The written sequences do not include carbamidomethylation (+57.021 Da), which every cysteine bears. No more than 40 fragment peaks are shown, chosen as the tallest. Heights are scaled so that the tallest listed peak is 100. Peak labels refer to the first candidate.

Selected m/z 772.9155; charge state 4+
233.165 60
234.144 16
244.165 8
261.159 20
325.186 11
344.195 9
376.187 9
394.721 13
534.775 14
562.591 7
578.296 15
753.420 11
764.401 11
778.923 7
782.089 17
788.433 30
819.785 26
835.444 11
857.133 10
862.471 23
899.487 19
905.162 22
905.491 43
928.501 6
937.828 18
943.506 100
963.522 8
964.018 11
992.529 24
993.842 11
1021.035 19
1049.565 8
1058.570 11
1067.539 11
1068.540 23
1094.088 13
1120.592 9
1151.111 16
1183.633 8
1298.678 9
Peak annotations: 234.144: y2, 578.296: y5, 788.433: y7, 394.721: y7^2, 782.089: y22^3, 819.785: y23^3, 862.471: y24^3, 905.162: y25^3, 943.506: y26^3, 992.529: y27^3, 261.159: b2, 376.187: b3, 1058.570: b19^2, 1094.088: b20^2, 1151.111: b21^2, 1049.565: b19-H2O^2, 233.165: a2, 325.186: int(PQV), 905.491: y25^3 iso1
Top candidate: LFDQQLSPGLRPRPQVPGEANPINMVSK 90%
Modifications: none
Elemental formula: C136H222N40O40S
Theoretical neutral mass: 3087.6288 Da
Intensity explained: 67%
From protein: Phosphatidylinositol 3,4,5-trisphosphate 5-phosphatase 1 (INPP5D, Q92835)
Taxon: Homo sapiens

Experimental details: Sample source (organism): Homo sapiens. Sample details: strain: NB4; material: cells; medium: RPMI-1640; method: label-free nanoLC-MS/MS, Q Exactive, Top10 HCD. The proteins underwent trypsin digestion. Fragmentation was done with HCD.